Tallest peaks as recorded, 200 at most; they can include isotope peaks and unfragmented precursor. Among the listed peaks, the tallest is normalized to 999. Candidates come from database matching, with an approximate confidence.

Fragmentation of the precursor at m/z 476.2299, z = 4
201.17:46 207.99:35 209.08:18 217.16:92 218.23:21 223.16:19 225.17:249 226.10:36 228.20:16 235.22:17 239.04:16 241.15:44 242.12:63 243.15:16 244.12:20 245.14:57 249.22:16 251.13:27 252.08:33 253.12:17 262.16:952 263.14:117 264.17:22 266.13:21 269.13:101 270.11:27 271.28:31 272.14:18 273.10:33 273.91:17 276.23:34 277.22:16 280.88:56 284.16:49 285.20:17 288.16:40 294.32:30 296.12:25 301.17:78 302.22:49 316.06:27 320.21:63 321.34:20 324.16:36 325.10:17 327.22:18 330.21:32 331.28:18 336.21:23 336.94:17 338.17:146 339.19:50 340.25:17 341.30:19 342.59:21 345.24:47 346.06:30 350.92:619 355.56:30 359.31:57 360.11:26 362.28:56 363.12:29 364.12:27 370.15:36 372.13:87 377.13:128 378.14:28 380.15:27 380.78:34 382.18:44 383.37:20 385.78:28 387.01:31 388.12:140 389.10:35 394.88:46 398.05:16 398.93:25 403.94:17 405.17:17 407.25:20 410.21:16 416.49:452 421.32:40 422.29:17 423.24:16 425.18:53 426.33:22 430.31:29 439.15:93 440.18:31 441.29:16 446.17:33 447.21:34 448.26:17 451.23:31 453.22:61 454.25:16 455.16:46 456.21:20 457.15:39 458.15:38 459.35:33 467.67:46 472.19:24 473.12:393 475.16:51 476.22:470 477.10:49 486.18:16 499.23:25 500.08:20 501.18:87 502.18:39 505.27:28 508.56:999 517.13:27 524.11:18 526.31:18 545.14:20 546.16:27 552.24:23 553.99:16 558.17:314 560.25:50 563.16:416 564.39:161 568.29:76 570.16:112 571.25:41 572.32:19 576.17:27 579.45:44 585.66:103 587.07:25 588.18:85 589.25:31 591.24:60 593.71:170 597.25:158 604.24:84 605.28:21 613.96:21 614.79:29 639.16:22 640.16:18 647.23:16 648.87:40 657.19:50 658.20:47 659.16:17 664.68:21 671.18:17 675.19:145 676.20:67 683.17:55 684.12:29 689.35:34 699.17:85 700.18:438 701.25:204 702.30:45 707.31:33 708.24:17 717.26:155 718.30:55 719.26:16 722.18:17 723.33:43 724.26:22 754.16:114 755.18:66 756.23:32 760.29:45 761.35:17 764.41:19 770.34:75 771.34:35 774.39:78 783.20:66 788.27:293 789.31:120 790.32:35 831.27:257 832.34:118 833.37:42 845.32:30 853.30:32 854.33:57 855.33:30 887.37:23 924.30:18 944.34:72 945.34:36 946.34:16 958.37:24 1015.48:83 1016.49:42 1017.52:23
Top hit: ISHYSEAVALMHWDSR, 99%
Chemical formula: C84H124N24O25S; Calculated monoisotopic mass: 1900.8890 Da; Precursor error: +0.8 ppm; Matched intensity: 48%; Cleavages seen: 13 of 15; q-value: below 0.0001; Source protein: Carboxypeptidase 1 (ypwA, P50848); Species: Bacillus subtilis
Fragment assignments:
262.16 y(2)
377.13 y(3)
563.16 y(4)
700.18 y(5)
350.92 y(5)²⁺
831.27 y(6)
944.34 y(7)
1015.48 y(8)
508.56 y(8)²⁺
558.17 y(9)²⁺
372.13 y(9)³⁺
593.71 y(10)²⁺
439.15 y(11)³⁺
597.25 y(15)³⁺
338.17 b(3)
501.18 b(4)
588.18 b(5)
717.26 b(6)
788.27 b(7)
887.37 b(8)
958.37 b(9)
570.16 b(5)-H2O
699.17 b(6)-H2O
473.12 y(7)²⁺ or a(4)
378.14 y(3)+i
502.18 b(4)+i
571.25 b(5)-H2O+i
589.25 b(5)+i
718.30 b(6)+i
789.31 b(7)+i
832.34 y(6)+i
945.34 y(7)+i
1016.49 y(8)+i

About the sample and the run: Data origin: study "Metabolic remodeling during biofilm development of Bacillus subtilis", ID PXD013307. The biological material was derived from Bacillus subtilis subsp. subtilis NCIB 3610 = ATCC 6051 = DSM 10. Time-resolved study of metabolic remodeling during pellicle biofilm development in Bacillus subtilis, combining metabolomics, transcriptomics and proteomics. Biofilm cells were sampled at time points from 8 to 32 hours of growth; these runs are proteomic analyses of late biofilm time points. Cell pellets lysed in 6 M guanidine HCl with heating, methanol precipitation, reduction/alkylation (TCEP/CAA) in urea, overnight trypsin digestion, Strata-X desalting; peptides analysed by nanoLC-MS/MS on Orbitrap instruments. Sample conditions: strain: NCIB 3610; material: pellicle biofilm cells; time: 32 h. Digestion of the proteins employed trypsin. Fragmentation used: HCD. Low-resolution MS/MS; allow 0.5 m/z on fragment masses.